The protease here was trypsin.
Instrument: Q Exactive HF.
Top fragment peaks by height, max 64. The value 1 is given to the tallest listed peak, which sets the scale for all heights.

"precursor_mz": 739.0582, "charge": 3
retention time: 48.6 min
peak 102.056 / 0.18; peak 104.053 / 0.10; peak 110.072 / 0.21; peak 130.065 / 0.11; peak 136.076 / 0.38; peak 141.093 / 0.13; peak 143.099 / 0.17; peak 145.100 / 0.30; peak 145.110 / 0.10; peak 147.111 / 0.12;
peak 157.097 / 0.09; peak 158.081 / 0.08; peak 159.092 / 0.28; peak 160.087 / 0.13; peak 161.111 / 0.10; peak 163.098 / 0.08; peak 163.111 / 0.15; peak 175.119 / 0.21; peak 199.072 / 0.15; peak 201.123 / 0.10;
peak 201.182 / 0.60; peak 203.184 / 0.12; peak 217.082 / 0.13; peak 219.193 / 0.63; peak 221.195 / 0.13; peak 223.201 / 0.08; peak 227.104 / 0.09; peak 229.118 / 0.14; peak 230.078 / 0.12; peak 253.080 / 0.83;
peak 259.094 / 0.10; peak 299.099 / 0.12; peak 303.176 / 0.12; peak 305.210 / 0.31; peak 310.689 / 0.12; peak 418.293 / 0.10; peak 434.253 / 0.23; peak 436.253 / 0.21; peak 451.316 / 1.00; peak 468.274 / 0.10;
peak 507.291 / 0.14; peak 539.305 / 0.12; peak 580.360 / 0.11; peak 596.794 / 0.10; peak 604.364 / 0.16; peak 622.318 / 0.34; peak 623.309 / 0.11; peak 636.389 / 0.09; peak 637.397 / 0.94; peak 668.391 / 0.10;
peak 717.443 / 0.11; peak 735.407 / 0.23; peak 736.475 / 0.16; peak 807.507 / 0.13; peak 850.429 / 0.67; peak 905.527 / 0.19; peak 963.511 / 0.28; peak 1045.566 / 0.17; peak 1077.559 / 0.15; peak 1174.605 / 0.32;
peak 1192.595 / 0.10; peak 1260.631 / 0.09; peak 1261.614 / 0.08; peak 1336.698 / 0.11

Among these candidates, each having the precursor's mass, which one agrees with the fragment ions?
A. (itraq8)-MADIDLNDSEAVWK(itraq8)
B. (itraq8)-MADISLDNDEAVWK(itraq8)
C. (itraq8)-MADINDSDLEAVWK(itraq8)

Candidate A, (itraq8)-MADIDLNDSEAVWK(itraq8). Matched fragment ions of the b and y series: 12 for A, 8 for B and 8 for C.

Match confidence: confident
Explained peaks: 102.06 = imm. E, 104.05 = imm. M, 159.09 = imm. W, 310.69 = y2-NH3++, 436.25 = b1, 451.32 = y1, 507.29 = b2, 622.32 = b3, 637.40 = y2, 735.41 = b4, 736.48 = y3, 807.51 = y4, 850.43 = b5, 963.51 = b6, 1077.56 = b7, 1192.60 = b8, 1261.61 = b9-H2O